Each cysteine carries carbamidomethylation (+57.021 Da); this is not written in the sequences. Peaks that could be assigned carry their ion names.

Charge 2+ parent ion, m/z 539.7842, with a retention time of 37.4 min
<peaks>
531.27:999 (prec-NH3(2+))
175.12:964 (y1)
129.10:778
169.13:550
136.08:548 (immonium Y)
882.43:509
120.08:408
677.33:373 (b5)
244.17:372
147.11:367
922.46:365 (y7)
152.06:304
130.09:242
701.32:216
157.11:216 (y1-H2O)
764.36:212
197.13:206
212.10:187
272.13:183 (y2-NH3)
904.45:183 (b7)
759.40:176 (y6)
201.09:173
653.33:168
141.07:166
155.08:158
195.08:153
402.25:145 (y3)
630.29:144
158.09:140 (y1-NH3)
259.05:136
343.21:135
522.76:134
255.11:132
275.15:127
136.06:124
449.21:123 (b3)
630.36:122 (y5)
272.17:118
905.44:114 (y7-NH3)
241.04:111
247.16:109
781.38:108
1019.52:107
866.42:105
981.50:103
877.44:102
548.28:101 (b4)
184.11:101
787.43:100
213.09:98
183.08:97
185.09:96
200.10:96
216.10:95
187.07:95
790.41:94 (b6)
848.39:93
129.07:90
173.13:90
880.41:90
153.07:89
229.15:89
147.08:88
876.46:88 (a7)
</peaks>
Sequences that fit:
  RYEVEINR (secure)
Formula: C46H75N15O15
Share of listed intensity explained: 37%
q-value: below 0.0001
Observed mass: 1077.554 Da

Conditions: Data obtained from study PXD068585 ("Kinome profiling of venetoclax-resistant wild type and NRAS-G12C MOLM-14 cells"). Source organism: Homo sapiens. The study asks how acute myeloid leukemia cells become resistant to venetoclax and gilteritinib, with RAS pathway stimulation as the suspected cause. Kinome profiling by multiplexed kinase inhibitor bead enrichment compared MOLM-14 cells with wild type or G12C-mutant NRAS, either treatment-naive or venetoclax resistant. Sample details: strain: MOLM-14; material: cells; genotype: NRAS G12C; extract: multiplexed kinase inhibitor bead enrichment. Proteins were cut into peptides with trypsin. Acquisition details: instrument Q Exactive HF, fragmentation HCD.